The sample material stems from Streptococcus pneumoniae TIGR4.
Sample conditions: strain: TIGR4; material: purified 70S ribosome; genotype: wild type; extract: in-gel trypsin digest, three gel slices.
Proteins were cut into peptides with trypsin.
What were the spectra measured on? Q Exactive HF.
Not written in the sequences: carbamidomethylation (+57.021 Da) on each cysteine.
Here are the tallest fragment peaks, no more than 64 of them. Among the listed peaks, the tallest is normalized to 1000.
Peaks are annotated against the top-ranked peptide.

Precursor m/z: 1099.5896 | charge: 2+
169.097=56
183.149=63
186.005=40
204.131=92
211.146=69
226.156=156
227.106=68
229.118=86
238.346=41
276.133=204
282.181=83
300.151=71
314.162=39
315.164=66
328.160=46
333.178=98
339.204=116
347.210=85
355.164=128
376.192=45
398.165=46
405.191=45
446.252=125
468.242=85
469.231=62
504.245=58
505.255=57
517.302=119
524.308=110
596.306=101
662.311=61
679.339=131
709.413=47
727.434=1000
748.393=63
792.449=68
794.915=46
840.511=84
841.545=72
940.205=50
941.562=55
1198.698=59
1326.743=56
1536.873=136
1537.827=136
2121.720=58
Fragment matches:
- 204.131: y2 +GK
- 333.178: y3 +E
- 446.252: y4 +L
- 517.302: y5 +A
- 727.434: y7 +PL
- 840.511: y8 +I
- 941.562: y9 +T
- 1326.743: y12 +QEQ
- 1536.873: y14 +PI
- 276.133: b3 +AGF
- 504.245: b5 +VE
- 662.311: b7 +AS
- 315.164: y3-H2O
- 709.413: y7-H2O
- 229.118: int. VE
- 282.181: int. PLA
- 339.204: int. PIQ
- 468.242: int. PIQE
- 524.308: int. PLALE
- 596.306: int. PIQEQ
Best match: AGFVEASPIQEQTIPLALEGK (firm, 99%)
Error: +0.7 ppm
Bond coverage: 11 of 20
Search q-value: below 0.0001
Taxon: Streptococcus pneumoniae
Order not shown by the fragments: A1-F3, V4-E5, A6-S7, P8-I9, Q10-Q12, P15-L16, G20-K21